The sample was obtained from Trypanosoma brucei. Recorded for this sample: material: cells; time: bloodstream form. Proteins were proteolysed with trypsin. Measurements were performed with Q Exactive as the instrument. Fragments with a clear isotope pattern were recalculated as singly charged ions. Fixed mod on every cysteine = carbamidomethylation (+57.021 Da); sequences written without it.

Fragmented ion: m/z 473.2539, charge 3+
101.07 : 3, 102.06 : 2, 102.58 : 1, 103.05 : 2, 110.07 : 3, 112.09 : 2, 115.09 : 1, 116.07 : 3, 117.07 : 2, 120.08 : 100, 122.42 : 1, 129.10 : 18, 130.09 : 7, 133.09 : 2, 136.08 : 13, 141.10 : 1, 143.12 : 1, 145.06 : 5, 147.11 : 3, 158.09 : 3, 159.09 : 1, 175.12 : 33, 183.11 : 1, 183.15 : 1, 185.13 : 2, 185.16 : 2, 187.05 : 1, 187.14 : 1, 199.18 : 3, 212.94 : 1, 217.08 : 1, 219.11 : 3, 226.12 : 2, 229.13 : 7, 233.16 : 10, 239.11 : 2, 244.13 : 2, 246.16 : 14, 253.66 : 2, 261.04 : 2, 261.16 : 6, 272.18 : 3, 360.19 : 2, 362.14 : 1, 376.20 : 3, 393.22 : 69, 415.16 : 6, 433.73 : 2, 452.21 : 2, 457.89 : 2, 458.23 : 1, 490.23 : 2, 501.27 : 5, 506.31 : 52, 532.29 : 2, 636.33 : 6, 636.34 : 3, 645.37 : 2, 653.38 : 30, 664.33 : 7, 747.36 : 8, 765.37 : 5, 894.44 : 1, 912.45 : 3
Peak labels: 175.12 is y1+; 246.16 is y2+; 393.22 is y3+; 506.31 is y4+; 253.66 is y4++; 653.38 is y5+; 145.06 is b2+; 501.27 is b5+; 664.33 is b6+; 765.37 is b7+; 912.45 is b8+; 158.09 is y1-NH3+; 229.13 is y2-NH3+; 376.20 is y3-NH3+; 636.34 is y5-NH3+; 747.36 is b7-H2O+; 894.44 is b8-H2O+; 117.07 is a2+; 636.33 is a6+; 219.11 is internal-FA; 233.16 is internal-FL-CO; 244.13 is internal-KD; 261.16 is internal-FL; 112.09 is imm. R-NH3; 120.08 is imm. F; 136.08 is imm. Y
Assignment: SGLKDYTFLFAR 99%
Mods: none; Chemical formula: C67H100N16O18; Monoisotopic mass: 1416.7402 Da; Precursor mass error: -0.2 ppm; Backbone bonds with an ion: 8 of 11; Organism: Trypanosoma brucei; Precursor neutral mass: 1416.740 Da; Residues whose order the peaks leave open: S1-G2, L3-D5